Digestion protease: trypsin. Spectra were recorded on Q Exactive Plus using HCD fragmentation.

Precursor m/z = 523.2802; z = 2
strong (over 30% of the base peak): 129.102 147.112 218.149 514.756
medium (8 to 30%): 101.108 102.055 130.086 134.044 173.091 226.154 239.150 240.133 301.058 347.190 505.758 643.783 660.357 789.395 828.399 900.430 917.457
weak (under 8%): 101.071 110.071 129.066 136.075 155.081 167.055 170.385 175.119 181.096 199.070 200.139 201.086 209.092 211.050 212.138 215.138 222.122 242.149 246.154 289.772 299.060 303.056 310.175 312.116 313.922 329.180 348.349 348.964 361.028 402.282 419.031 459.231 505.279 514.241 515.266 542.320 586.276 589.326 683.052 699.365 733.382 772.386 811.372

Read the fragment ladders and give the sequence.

Given a precursor m/z of 523.2802 and a charge of 2+, the neutral mass equals 1044.546 Da.

y-ion series, C-terminus onward, starting at 19.018 (water plus a proton):
y1 147.112: +128.094 = K
y2 218.149: +71.037 = A
y3 347.190: +129.041 = E
y5 589.326: +242.136 = a gap consistent with E + L/I, or K + N
y6 660.357: +71.031 = A
y7 789.395: +129.038 = E
y8 917.457: +128.062 = Q
Mass difference, last y ion to MH+: 128.10 = K

b ladder as read from the N-terminus, with a proton (1.007) as the base:
b ion 586.276: +585.269 = a gap that this step does not resolve
b ion 699.365: +113.089 = L/I
b ion 828.399: +129.034 = E
Gap between the last b ion and the whole peptide (MH+, less water): 199.14 = a gap consistent with A + K

Across the two ladders, b 586.276 to the complement of y 589.326: 129.04 = E

Matched to KQEAEIEAK, 1044.545 Da calc. The masses do not tell L from I, so that choice is not read from the ladders.

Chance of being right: 99%
Identified fragments: [(101.071, "imm(Q)"), (101.108, "a(1)+"), (102.055, "imm(E)"), (129.102, "y(1)-H2O+"), (130.086, "y(1)-NH3+"), (147.112, "y(1)+"), (200.139, "y(2)-H2O+"), (218.149, "y(2)+"), (239.150, "b(2)-H2O+"), (240.133, "b(2)-NH3+"), (329.180, "y(3)-H2O+"), (347.190, "y(3)+"), (459.231, "y(8)++"), (586.276, "b(5)+"), (589.326, "y(5)+"), (660.357, "y(6)+"), (699.365, "b(6)+"), (789.395, "y(7)+"), (811.372, "b(7)-NH3+"), (828.399, "b(7)+"), (900.430, "y(8)-NH3+"), (917.457, "y(8)+")]